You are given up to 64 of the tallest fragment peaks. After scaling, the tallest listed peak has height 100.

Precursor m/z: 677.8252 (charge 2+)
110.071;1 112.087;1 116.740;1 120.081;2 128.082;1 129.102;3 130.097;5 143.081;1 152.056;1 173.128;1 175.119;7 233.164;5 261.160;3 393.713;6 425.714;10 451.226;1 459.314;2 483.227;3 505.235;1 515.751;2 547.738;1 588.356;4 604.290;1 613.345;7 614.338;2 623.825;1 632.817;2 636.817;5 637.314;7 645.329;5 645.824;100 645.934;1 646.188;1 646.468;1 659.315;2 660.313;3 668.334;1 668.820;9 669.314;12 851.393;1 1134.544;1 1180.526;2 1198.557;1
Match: FIEDM(+15.99)DEKRR (0.99)
Mods: oxidation on M5 | Calculated monoisotopic mass: 1353.6347 Da | Precursor mass error: +0.8 ppm | Share of listed intensity explained: 73% | Backbone bonds with an ion: 7 of 9 | Residues the ladder does not order: M5-D6, K8-R9
Matched peaks: 112.087 -> immonium R-17 | 120.081 -> immonium F | 175.119 -> y1 | 233.164 -> a2 | 261.160 -> b2 | 393.713 -> y6-64^2 | 425.714 -> y6^2 | 451.226 -> y7-64^2 | 459.314 -> y3 | 483.227 -> y7^2 | 588.356 -> y4 | 604.290 -> y9^2 | 645.824 -> prec-64^2 | 668.820 -> prec-18^2 | 669.314 -> prec-17^2 | 1180.526 -> b9

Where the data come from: Enzymatic digestion was performed using trypsin. Acquisition details: instrument Orbitrap Exploris 480, fragmentation HCD.